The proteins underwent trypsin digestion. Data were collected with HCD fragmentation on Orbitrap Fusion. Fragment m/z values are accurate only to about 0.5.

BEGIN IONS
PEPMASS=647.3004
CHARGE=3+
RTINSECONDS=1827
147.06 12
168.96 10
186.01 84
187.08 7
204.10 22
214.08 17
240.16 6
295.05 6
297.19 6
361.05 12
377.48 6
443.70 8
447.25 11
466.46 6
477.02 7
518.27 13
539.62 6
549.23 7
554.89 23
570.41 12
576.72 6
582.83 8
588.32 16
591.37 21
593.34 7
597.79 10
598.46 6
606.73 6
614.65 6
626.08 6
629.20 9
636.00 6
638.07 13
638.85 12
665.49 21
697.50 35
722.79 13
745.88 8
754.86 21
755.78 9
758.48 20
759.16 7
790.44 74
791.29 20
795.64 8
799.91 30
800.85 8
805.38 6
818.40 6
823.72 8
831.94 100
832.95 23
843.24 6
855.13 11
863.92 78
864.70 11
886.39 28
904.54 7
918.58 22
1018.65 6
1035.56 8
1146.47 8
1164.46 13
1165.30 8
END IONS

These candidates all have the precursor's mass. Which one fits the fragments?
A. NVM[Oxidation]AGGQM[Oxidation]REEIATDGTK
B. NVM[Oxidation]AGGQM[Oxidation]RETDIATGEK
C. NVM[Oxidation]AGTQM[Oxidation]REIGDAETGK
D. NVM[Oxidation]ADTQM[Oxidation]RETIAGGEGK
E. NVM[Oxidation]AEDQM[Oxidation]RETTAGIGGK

The answer is NVM[Oxidation]ADTQM[Oxidation]RETIAGGEGK, option D. The b and y ions that match come to 8 for A, 8 for B, 8 for C, 12 for D and 9 for E.

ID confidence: very strong, 99%
Assignments:
  147.06 y1
  186.01 a2 or y2-H2O
  204.10 y2
  214.08 b2
  361.05 b3
  447.25 y5
  518.27 y6
  582.83 y11^2
  697.50 y13^2
  745.88 y14-H2O^2
  754.86 y14^2
  759.16 b7-NH3
  790.44 y15^2
  863.92 y16^2
  904.54 y17-H2O^2
  1146.47 y11-H2O
  1164.46 y11
  1165.30 y11 isotope